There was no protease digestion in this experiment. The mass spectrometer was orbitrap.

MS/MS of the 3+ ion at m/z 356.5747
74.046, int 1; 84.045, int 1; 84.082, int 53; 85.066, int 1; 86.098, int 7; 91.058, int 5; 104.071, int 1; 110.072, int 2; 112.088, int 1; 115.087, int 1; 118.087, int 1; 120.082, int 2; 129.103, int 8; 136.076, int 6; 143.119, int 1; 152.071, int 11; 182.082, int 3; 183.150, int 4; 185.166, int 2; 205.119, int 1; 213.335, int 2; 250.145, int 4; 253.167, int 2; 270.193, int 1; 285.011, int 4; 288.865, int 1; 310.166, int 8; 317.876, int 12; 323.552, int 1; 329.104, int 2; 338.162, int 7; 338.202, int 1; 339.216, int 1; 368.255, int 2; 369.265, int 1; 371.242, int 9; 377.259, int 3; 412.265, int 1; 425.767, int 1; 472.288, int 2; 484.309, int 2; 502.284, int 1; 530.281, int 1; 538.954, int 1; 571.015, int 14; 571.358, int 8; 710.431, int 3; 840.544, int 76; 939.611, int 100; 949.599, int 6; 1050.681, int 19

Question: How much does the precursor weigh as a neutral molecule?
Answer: Evaluating 3 × (m/z − 1.00728) gives 1066.702 Da.

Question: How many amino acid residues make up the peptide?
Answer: 9 residues in total.

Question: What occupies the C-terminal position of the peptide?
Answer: That is valine (V).

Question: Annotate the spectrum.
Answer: K-NH3 immonium at 84.082 | L/I immonium at 86.098 | R-NH3 immonium at 112.088 | y1 at 118.087 | y2 at 205.119 | int(IR) at 270.193 | int(VIR) at 369.265 | y7-NH3²⁺ at 412.265 | y5 at 571.358 | y6-NH3 at 710.431 | y7 at 840.544 | y8 at 939.611

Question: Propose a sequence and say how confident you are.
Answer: KVIRPLRSV (confidence 99%)

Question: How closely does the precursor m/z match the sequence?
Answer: The expected m/z is 356.5731, making the error +4.5 ppm.

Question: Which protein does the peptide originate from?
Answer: Cold shock domain-containing protein E1 (CSDE1, O75534), residues 600 to 608.